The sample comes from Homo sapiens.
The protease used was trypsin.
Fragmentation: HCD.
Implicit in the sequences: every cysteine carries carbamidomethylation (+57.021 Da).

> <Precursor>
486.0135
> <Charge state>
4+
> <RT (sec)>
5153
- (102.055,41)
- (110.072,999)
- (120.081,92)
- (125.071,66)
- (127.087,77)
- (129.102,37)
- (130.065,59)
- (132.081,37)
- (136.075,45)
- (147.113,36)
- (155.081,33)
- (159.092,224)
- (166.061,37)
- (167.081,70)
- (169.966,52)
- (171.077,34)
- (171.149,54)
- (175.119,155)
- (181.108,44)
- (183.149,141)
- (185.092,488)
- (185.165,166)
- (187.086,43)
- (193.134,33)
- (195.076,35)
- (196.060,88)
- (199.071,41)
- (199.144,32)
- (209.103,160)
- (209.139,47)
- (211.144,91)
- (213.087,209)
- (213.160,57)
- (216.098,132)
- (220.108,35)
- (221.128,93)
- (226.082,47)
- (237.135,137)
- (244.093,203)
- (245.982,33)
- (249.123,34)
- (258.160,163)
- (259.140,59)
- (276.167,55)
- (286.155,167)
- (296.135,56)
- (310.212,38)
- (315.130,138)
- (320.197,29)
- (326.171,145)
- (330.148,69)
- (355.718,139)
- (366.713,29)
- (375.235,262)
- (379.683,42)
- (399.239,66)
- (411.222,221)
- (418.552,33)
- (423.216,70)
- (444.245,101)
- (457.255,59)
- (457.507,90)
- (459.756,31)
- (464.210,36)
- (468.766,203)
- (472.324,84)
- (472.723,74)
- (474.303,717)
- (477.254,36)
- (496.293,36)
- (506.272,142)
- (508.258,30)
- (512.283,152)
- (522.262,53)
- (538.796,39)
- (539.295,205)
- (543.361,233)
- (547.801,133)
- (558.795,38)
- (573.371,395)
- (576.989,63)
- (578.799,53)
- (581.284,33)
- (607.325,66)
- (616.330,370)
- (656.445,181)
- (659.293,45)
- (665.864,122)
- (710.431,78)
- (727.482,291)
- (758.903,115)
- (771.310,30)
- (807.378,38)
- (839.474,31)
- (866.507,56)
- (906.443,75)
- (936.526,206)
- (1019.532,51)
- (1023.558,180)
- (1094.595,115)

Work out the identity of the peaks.
175.119: y(1); 276.167: y(2); 375.235: y(3); 474.303: y(4); 573.371: y(5); 710.431: y(6); 355.718: y(6)++; 839.474: y(7); 936.526: y(8); 468.766: y(8)++; 1023.558: y(9); 512.283: y(9)++; 1094.595: y(10); 547.801: y(10)++; 616.330: y(11)++; 411.222: y(11)+++; 665.864: y(12)++; 444.245: y(12)+++; 758.903: y(13)++; 506.272: y(13)+++; 539.295: y(14)+++; 576.989: y(15)+++; 457.255: y(16)++++; 213.087: b(2); 326.171: b(3); 259.140: y(2)-NH3; 459.756: y(8)-H2O++; 538.796: y(10)-H2O++; 607.325: y(11)-H2O++; 195.076: b(2)-H2O; 196.060: b(2)-NH3; 185.092: a(2); 171.149: internal VV-CO; 181.108: internal HA-CO; 183.149: internal PL-CO; 185.165: internal LV-CO; 199.144: internal VV; 209.103: internal HA; 209.139: internal VH-CO; 211.144: internal PL; 213.160: internal LV; 237.135: internal VH; 258.160: internal VW-CO; 286.155: internal VW; 296.135: internal HAS; 310.212: internal PLV; 399.239: internal LVW; 423.216: internal WVH; 496.293: internal PLVW; 102.055: E immonium; 110.072: H immonium; 159.092: W immonium; 457.507: y(16)++++ iso1

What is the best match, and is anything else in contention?
N(deam)PLVWVHASPEHVVVTR, 0.99